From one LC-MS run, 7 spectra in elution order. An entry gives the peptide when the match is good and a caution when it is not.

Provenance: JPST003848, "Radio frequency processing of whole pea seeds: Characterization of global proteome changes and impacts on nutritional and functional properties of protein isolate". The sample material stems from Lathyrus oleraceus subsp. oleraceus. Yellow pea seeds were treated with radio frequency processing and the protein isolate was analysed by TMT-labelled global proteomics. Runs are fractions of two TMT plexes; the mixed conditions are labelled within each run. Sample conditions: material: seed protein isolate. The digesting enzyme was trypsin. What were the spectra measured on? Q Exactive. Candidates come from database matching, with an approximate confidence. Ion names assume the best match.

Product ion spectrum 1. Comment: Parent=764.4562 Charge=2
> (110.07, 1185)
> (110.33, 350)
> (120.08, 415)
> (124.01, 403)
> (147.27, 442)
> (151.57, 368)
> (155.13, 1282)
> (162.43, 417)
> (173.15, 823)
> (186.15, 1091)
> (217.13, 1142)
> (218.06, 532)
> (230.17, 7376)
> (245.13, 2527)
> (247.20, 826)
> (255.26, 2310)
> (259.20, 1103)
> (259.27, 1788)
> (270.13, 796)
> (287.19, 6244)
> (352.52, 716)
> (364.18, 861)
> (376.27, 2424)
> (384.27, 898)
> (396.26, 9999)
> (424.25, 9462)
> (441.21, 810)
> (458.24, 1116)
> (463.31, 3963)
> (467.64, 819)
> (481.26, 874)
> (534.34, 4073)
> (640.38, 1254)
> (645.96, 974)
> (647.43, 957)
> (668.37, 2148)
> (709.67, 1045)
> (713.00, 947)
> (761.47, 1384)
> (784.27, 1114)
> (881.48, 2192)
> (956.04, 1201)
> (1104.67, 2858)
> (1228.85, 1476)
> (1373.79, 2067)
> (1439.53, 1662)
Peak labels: H immonium at 110.07; F immonium at 120.08; internal-PF-CO at 217.13; intact tag at 230.17; internal-PF at 245.13; a1 at 259.20; b1 at 287.19; y1 at 376.27; a2 at 396.26; b2 at 424.25; internal-PFVN at 458.24; y2 at 463.31; y3 at 534.34; a4 at 640.38; y4 at 647.43; b4 at 668.37; y5 at 761.47; b6 at 881.48; y8 at 1104.67
Possible peptides:
1. [TMT6plex]-GHPFVNIASK[TMT6plex] [0.99]
Mods: a TMT 6/10/11-plex tag on the N-terminus and a TMT 6/10/11-plex tag on K10; Error: +0.2 ppm; Matched intensity: 70%; Bond coverage: 8 of 9; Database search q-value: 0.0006; Taxon: Pisum sativum; Termini: one end was not made by the enzyme

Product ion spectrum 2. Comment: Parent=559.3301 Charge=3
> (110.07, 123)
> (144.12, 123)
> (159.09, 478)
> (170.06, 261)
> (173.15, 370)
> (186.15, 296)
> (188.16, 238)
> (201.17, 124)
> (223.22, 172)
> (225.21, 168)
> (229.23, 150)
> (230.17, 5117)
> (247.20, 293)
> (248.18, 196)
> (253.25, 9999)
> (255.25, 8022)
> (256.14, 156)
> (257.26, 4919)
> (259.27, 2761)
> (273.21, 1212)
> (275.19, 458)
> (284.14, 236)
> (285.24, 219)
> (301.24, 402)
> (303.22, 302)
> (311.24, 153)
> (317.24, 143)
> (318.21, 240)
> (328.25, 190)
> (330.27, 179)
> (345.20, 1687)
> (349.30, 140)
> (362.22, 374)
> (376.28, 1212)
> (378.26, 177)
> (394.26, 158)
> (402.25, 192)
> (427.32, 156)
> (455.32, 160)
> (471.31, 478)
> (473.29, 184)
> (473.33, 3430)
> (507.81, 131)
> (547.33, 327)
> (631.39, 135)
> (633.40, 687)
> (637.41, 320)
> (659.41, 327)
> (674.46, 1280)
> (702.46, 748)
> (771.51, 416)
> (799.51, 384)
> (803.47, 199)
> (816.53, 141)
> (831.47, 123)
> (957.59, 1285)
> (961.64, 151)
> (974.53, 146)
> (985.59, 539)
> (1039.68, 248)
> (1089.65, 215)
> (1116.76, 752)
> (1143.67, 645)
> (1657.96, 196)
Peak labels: W immonium at 159.09; intact tag at 230.17; b1 at 345.20; y1 at 376.28; y2-H2O at 455.32; y2 at 473.33; y3 at 659.41; a2 at 674.46; b2 at 702.46; a3 at 771.51; b3 at 799.51; y5 at 974.53
Possible peptides:
1. [TMT6plex]-DK[TMT6plex]PW[Dioxidation]WPK[TMT6plex] [0.50]
2. [TMT6plex]-DK[TMT6plex]PWW[Dioxidation]PK[TMT6plex] [0.40]

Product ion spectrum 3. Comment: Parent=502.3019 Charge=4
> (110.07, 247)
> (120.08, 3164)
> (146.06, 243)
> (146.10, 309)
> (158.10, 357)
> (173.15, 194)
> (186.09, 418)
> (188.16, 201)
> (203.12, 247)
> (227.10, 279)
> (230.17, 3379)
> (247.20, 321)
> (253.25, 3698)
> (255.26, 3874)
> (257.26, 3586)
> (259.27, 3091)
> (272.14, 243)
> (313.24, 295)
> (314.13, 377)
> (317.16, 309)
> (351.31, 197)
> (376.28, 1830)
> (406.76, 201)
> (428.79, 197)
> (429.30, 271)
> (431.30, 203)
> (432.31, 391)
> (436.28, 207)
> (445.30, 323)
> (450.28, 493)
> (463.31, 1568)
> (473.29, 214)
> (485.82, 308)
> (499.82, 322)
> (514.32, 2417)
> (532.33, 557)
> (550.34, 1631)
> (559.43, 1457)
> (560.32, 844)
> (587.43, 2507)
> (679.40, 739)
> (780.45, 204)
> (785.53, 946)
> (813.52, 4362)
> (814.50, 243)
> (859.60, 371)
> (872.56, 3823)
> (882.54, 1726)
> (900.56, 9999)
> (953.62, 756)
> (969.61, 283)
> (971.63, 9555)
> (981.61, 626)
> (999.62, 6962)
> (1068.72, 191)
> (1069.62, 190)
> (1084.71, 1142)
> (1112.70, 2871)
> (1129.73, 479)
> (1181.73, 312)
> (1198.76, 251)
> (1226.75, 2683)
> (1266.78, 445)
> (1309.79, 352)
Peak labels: F immonium at 120.08; internal-PE at 227.10; intact tag at 230.17; internal-PES at 314.13; y1 at 376.28; y2-H2O at 445.30; y2 at 463.31; y3-H2O at 514.32; y3 at 532.33; a1 at 559.43; b1 at 587.43; y4 at 679.40; y5 at 780.45; a3 at 785.53; b3 at 813.52; a4 at 872.56; b4-H2O at 882.54; b4 at 900.56; a5 at 971.63; b5-H2O at 981.61; b5 at 999.62; a6 at 1084.71; b6 at 1112.70; a7 at 1198.76; b7 at 1226.75; b8-H2O at 1309.79
Possible peptides:
1. [TMT6plex]-K[TMT6plex]PESVLNTFS[Dehydrated]SK[TMT6plex] [0.50]
2. [TMT6plex]-K[TMT6plex]PESVLNT[Dehydrated]FSSK[TMT6plex] [0.30]
Taxon: Pisum sativum

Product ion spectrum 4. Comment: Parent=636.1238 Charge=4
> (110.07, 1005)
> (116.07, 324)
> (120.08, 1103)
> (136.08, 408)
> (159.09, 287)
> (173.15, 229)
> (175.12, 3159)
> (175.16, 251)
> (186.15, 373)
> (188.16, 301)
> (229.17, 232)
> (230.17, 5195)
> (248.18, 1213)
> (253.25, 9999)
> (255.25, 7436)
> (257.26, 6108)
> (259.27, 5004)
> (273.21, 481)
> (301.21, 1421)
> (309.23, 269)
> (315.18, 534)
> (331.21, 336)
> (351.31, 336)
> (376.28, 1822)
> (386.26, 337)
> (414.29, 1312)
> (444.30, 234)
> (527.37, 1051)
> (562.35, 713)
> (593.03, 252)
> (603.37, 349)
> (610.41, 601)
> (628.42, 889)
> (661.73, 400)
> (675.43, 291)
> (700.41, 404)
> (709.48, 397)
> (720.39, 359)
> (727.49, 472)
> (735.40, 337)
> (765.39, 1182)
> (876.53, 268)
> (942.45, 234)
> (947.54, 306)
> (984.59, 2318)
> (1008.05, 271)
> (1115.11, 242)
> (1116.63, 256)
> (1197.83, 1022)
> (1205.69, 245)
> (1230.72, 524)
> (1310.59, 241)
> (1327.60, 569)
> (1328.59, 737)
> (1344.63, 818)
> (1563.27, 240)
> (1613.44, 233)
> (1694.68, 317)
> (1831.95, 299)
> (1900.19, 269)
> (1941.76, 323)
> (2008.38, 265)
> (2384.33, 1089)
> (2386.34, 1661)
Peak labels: F immonium at 120.08; y1 at 175.12; intact tag at 230.17; a1 at 273.21; b1 at 301.21; b2 at 414.29; b3 at 527.37; b12^3 at 593.03; b4-H2O at 610.41; b4 at 628.42; b5-H2O at 709.48; b5 at 727.49; y6 at 765.39; y15^2 at 1008.05; b7 at 1197.83; y11-NH3 at 1327.60; y11-NH3 iso1 at 1328.59; y11 at 1344.63
Possible peptides:
1. [TMT6plex]-AILTVLK[TMT6plex]PN[Ammonia-loss]DRNSFNIER [0.10]
2. [TMT6plex]-AILTVLK[TMT6plex]PN[Ammonia-loss]DRNSFNLER [0.10]
3. [TMT6plex]-AILTVLK[TMT6plex]PNDRN[Ammonia-loss]SFNIER [0.10]

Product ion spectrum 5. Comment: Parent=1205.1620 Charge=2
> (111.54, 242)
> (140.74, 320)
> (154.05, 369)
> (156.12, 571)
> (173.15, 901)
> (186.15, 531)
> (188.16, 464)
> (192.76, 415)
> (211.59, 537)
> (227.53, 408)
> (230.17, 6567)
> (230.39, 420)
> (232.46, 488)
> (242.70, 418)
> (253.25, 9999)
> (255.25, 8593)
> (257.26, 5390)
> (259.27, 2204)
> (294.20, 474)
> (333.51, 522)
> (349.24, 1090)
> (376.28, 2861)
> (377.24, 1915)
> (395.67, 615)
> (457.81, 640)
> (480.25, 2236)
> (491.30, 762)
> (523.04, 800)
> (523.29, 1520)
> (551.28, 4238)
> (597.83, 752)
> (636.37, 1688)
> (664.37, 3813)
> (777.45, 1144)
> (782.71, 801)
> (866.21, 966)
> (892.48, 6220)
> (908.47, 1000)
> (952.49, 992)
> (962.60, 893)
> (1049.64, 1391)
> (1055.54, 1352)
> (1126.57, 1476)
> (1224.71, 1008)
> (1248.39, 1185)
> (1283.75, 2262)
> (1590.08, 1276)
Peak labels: intact tag at 230.17; a1 at 349.24; y1 at 376.28; b1 at 377.24; b2 at 480.25; y2 at 491.30; a3 at 523.29; b3 at 551.28; a4 at 636.37; b4 at 664.37; b5 at 777.45; b6 at 892.48; y4 at 962.60; y5 at 1049.64; b7 at 1055.54; b8 at 1126.57; y7 at 1283.75
Possible peptides:
1. [+229.1629]-FCALIDYAPHSNK[+229.1629]DK[+229.1629] [0.90]

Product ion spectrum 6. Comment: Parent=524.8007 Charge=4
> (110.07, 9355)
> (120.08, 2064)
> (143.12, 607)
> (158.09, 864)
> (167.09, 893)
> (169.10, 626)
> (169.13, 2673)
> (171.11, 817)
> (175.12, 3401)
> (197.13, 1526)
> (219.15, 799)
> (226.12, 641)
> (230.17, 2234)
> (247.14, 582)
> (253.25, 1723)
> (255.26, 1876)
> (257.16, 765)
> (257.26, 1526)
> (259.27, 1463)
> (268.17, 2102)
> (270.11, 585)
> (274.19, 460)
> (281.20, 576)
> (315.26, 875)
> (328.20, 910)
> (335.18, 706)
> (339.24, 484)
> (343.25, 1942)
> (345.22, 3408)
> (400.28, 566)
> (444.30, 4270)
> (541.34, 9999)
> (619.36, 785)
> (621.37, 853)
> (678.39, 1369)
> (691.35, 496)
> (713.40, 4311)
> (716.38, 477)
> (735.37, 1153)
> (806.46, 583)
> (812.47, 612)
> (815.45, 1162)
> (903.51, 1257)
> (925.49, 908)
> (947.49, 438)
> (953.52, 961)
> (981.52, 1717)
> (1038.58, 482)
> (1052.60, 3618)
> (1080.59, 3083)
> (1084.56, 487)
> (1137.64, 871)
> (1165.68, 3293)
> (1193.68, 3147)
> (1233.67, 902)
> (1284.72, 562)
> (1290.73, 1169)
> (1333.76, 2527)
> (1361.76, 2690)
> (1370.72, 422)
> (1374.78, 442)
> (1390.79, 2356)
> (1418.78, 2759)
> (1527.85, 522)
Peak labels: no assignments
Possible peptides: no peptide assigned

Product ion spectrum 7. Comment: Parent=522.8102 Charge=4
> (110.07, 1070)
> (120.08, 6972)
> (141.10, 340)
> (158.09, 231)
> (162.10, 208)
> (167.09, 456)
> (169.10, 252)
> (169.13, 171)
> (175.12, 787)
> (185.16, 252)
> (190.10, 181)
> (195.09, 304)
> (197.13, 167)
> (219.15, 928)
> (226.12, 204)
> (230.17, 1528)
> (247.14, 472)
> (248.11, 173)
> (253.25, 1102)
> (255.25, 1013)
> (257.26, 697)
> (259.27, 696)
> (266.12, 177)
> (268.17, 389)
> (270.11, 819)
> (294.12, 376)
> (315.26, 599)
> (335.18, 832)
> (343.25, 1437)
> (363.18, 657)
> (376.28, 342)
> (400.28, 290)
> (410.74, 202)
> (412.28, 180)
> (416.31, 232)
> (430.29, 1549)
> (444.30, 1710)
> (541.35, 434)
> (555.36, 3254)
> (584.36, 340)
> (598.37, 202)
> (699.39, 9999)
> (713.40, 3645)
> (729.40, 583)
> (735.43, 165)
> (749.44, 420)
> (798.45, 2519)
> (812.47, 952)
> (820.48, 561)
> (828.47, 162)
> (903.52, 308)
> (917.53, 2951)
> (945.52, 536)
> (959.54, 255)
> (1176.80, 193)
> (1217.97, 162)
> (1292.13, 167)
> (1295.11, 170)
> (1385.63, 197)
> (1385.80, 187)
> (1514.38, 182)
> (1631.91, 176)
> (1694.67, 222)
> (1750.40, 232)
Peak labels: no assignments
Possible peptides: unassigned